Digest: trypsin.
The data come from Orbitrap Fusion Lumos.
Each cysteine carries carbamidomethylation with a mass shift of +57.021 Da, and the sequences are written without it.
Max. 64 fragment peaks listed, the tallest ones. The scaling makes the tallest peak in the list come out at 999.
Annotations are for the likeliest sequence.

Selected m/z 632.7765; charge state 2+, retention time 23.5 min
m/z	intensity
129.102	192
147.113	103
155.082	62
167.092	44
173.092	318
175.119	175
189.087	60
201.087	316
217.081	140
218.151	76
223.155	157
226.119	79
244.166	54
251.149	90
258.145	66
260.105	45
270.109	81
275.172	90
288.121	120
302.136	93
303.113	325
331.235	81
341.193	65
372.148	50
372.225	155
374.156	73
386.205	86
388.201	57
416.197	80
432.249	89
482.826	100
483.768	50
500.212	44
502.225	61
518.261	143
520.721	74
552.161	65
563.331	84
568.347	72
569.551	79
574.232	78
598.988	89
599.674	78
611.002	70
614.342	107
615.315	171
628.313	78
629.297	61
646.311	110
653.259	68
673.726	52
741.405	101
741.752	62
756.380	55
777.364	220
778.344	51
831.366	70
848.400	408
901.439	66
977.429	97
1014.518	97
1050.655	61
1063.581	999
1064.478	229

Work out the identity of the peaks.
848.400 = y(7) | 173.092 = a(2) | 201.087 = b(2) | 1064.478 = y(9) | 777.364 = y(6) | 129.102 = y(1)-H2O | 518.261 = y(4) | 288.121 = b(3) | 646.311 = y(5) | 147.113 = y(1) | 977.429 = y(8) | 275.172 = y(2) | 386.205 = y(3)-H2O | 270.109 = b(3)-H2O | 628.313 = y(5)-H2O | 831.366 = y(7)-NH3 | 258.145 = y(2)-NH3 | 629.297 = y(5)-NH3 | 500.212 = internal QNEQ

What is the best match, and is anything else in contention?
AESEAMQNEQK 99%

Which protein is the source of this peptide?
Uncharacterized protein (g.19902, A0A1B6FVL1, Cuerna arida), residues 221 to 231.